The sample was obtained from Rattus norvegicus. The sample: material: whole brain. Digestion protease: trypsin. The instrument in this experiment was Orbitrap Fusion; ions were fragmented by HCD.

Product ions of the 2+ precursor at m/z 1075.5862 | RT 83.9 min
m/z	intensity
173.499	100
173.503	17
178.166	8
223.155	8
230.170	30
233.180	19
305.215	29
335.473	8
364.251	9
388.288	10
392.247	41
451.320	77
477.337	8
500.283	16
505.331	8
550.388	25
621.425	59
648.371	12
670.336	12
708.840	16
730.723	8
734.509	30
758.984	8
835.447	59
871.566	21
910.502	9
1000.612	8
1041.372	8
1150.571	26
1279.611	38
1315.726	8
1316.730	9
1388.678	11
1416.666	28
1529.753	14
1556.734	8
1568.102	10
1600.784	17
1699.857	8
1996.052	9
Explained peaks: {"451.320": "y1", "835.447": "b5", "621.425": "y3", "392.247": "b1", "1279.611": "b8", "734.509": "y4", "305.215": "intact tag", "1416.666": "b9", "1150.571": "b7", "550.388": "y2", "871.566": "y5", "1600.784": "b11", "708.840": "b9(2+)", "1529.753": "b10", "1388.678": "a9", "1316.730": "y8 iso1", "364.251": "a1", "505.331": "b2", "1315.726": "y8", "477.337": "a2", "1000.612": "y6", "1699.857": "b12"}
Top candidate: (tmtpro)-SLTNDWEEHLAVK(tmtpro)
How sure: 0.99
PTMs: a TMTpro tag on the N-terminus and a TMTpro tag on K13 | Calculated monoisotopic mass: 2149.1665 Da | Precursor error: -4.0 ppm | Share of listed intensity explained: 64% | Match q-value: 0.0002 | Observed mass: 2149.158 Da | Stretches of unproven order: T3-D5, W6-E7